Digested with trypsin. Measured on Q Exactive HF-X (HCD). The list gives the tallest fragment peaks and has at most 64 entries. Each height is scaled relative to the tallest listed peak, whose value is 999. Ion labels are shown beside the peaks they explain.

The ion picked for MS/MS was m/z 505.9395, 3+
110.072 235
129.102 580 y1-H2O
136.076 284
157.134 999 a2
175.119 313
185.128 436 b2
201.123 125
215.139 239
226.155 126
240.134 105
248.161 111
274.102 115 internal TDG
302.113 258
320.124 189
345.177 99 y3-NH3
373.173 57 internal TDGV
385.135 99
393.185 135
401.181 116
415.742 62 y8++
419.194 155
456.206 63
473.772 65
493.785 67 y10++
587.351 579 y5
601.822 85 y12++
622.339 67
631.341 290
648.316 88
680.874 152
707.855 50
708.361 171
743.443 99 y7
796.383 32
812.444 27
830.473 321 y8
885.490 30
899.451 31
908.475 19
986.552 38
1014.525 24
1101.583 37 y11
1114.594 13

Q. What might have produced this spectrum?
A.
- ALETDGVSGVPKQSK (firm)

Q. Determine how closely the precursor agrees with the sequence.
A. Using the theoretical m/z of 505.9386, one obtains an error of +1.7 ppm.